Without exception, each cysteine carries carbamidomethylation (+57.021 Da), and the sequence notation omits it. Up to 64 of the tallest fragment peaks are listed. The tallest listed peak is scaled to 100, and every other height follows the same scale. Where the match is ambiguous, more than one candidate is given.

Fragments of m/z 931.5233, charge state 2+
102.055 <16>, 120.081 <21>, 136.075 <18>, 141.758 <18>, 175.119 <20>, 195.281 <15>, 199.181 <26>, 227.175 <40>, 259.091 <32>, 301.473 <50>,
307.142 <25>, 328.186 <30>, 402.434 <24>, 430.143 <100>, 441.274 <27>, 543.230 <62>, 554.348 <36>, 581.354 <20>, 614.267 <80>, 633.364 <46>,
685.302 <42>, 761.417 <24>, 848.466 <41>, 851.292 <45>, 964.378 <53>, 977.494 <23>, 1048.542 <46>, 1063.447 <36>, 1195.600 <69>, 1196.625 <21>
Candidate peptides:
* LLVLDLFAESQPVYVR, 98%
PTMs: none
Error: -1.6 ppm
Bonds covered: 9 of 15
Precursor neutral mass: 1861.032 Da
Labelled peaks: 175.119: y1 +R | 633.364: y5 | 761.417: y6 +Q | 848.466: y7 +S | 977.494: y8 +E | 1048.542: y9 +A | 1195.600: y10 +F | 227.175: b2 +LL | 554.348: b5 +VLD | 199.181: a2 | 328.186: VLD internal | 102.055: imm. E | 120.081: imm. F | 136.075: imm. Y

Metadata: Origin (species): Sus scrofa domesticus. Peptides were generated by digestion with trypsin. Which instrument and fragmentation? Q Exactive HF and HCD.